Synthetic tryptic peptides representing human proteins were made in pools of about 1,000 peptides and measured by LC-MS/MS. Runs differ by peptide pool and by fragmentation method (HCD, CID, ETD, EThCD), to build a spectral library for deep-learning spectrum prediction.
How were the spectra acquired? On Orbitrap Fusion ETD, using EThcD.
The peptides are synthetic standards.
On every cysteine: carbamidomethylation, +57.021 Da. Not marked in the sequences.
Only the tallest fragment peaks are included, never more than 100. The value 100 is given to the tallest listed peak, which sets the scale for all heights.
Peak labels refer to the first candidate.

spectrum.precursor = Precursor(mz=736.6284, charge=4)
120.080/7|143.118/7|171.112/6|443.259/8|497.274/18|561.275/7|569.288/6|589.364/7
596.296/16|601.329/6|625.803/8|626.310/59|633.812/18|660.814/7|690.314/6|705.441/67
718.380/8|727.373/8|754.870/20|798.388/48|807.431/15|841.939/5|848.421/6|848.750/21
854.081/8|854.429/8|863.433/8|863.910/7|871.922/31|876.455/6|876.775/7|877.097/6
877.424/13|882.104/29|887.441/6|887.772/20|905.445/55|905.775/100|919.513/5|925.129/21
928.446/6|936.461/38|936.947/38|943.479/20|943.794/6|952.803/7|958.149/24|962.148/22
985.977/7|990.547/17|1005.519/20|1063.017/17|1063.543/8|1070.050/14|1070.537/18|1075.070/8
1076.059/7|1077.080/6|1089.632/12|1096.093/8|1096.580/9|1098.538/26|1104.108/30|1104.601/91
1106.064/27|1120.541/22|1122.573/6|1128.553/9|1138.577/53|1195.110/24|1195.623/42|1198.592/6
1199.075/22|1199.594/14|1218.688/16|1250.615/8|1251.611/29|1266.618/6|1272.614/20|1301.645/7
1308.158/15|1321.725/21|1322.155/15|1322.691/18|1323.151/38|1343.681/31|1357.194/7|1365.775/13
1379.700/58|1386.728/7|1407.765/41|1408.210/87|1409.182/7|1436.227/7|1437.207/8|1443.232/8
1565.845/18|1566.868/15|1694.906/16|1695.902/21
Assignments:
| m/z | ion |
|---|---|
| 120.080 | imm. F |
| 143.118 | a2 |
| 171.112 | b2 |
| 443.259 | y4 |
| 561.275 | z9^2+ |
| 569.288 | y9^2+ |
| 601.329 | b11^2+ |
| 625.803 | z10^2+ |
| 633.812 | y10^2+ |
| 690.314 | z11^2+ |
| 705.441 | c6 |
| 718.380 | b13^2+ |
| 754.870 | y12^2+ |
| 798.388 | y13^2+ |
| 807.431 | z7+H |
| 848.421 | z21^3+ |
| 863.910 | z14^2+ |
| 871.922 | y14^2+ |
| 882.104 | z22^3+ |
| 887.441 | y22^3+ |
| 925.129 | y23^3+ |
| 928.446 | z15^2+ |
| 936.461 | y15^2+ |
| 985.977 | y16^2+ |
| 1005.519 | c17^2+ |
| 1063.017 | z18^2+ |
| 1070.050 | c18^2+ |
| 1089.632 | c10 |
| 1120.541 | z19^2+ |
| 1128.553 | y19^2+ |
| 1138.577 | c19^2+ |
| 1195.110 | c20^2+ |
| 1198.592 | z20^2+ |
| 1218.688 | c11 |
| 1250.615 | z10 |
| 1266.618 | y10 |
| 1308.158 | c22^2+ |
| 1322.155 | y22-NH3^2+ |
| 1343.681 | c23^2+ |
| 1365.775 | c12 |
| 1565.845 | c14 |
| 1694.906 | c15 |
| 1695.902 | c15 isotope |
Possible identities: {"GLLTFRDVAVEFSLEEWEHLEPAQK": 0.99}
Modified residues: none
Elemental formula: C135H203N33O41
Error: +1.0 ppm
Backbone bonds with an ion: 21 of 24
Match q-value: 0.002
Observed mass: 2942.484 Da